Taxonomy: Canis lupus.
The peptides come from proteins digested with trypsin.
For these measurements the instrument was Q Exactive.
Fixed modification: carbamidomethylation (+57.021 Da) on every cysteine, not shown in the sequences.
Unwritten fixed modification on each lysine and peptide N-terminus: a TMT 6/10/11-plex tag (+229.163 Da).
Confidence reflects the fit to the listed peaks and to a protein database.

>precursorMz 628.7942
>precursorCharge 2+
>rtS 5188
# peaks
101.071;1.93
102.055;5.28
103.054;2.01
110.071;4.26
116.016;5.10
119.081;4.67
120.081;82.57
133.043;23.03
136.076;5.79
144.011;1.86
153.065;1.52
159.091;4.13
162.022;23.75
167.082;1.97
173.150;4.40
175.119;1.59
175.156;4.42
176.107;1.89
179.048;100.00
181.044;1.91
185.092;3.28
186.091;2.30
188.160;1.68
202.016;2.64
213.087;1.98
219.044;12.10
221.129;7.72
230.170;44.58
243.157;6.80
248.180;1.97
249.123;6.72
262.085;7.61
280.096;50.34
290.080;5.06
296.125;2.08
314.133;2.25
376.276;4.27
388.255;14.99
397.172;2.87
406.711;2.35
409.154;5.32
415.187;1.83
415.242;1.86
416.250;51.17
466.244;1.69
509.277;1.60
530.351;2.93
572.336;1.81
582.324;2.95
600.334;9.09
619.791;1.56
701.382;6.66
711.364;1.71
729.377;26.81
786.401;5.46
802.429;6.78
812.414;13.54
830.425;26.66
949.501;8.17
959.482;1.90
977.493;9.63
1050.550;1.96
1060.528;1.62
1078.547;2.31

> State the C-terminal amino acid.
It is cysteine (C).

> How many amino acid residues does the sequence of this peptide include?
The peptide has 8 residues.

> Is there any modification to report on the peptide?
Modifications to report: none.

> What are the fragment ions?
y1	179.05
y2	280.10
b1	416.25
b3	600.33
b4	729.38
b5	830.43
b6	977.49
b7	1078.55
y2-H2O	262.09
y3-H2O	409.15
b3-H2O	582.32
b4-H2O	711.36
b5-H2O	812.41
b6-H2O	959.48
b7-H2O	1060.53
a1	388.26
a3	572.34
a4	701.38
a5	802.43
a6	949.50
a7	1050.55
prec-H2O++	619.79
PS-H2O internal	167.08
PS internal	185.09
TF-CO internal	221.13
TF internal	249.12
PSE-H2O internal	296.13
PSE internal	314.13
immonium E	102.06
immonium F	120.08
immonium C(cam)	133.04
immonium W	159.09
tag ion	230.17

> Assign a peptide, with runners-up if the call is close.
WPSETFTC
Estimated confidence: confident

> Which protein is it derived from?
Ig-like domain-containing protein (A0A8C0M9A5), residues 273 to 280; it is shared, with other genes numbering 33.

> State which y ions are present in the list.
y1 and y2.

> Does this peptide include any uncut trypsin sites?
Count: 0.

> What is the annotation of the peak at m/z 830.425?
Identity of m/z 830.425: b5 - the first 5 residues (WPSET), charge 1+.